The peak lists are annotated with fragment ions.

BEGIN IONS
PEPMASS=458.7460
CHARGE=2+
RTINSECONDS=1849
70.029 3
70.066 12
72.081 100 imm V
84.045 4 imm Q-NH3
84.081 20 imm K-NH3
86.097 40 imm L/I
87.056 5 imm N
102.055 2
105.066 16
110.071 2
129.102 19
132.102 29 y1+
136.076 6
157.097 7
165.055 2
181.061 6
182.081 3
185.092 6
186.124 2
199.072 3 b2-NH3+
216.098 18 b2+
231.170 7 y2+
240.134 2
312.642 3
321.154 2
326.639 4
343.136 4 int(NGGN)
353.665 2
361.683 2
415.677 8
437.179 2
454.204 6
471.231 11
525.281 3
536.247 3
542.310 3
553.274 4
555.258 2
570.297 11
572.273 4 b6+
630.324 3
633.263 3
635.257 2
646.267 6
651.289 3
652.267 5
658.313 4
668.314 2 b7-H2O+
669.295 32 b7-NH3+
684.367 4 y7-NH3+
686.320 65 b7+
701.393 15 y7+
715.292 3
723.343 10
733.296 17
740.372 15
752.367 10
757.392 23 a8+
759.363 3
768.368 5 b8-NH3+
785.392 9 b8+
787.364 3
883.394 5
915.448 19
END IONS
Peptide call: SQKNGGNVL - very likely
Mods: none
Calculated monoisotopic mass: 915.4774 Da
Precursor mass error: +0.1 ppm
Source protein: Deoxycytidine kinase (DCK, P27707)
Organism: Homo sapiens
Measured neutral mass: 915.477 Da
Order not fixed by the main ion series: S1-Q2, K3-G6

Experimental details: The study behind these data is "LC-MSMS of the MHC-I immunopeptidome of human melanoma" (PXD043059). The sample was sourced from Homo sapiens. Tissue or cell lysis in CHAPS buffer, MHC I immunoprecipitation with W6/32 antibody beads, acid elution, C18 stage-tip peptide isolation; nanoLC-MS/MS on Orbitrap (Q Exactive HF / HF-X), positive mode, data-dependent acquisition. The sample: extract: MHC class I immunoprecipitated peptides. Enzyme field: none; sample not digested.